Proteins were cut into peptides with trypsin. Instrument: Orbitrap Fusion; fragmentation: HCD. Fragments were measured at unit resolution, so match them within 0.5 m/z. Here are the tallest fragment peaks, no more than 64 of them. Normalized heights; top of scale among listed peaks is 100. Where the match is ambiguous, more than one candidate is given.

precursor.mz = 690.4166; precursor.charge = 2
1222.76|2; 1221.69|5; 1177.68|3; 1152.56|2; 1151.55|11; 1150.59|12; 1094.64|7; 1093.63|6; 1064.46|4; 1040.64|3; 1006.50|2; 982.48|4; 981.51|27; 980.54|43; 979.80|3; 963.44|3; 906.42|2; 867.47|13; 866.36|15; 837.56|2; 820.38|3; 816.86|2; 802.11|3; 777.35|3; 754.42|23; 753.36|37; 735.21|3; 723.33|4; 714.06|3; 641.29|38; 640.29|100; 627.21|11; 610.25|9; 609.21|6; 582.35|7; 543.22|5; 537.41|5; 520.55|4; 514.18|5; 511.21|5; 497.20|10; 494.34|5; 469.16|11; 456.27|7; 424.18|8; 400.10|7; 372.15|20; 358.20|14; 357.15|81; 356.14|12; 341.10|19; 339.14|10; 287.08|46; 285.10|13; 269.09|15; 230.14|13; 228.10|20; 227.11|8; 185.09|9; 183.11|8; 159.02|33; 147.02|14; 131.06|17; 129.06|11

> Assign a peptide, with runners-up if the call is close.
{"SAAGINLLPSVPLK": "99%"}

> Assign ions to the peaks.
{"y(1)-18": 129.06, "a(2)": 131.06, "y(1)": 147.02, "b(2)": 159.02, "b(3)": 230.14, "b(4)-18": 269.09, "b(4)": 287.08, "y(3)-18": 339.14, "y(3)": 357.15, "y(3) M+1": 358.20, "a(5)": 372.15, "b(5)": 400.10, "y(4)": 456.27, "b(6)-17": 497.20, "b(6)": 514.18, "y(5)": 543.22, "b(7)-18": 609.21, "b(7)-17": 610.25, "b(7)": 627.21, "y(6)": 640.29, "y(6) M+1": 641.29, "b(8)-17": 723.33, "y(7)": 753.36, "y(7) M+1": 754.42, "b(9)-17": 820.38, "y(8)": 866.36, "b(10)-18": 906.42, "y(9)-17": 963.44, "y(9)": 980.54, "y(9) M+1": 981.51, "b(11)-17": 1006.50, "y(10)": 1093.63, "y(11)": 1150.59, "y(12)": 1221.69, "y(12) M+1": 1222.76}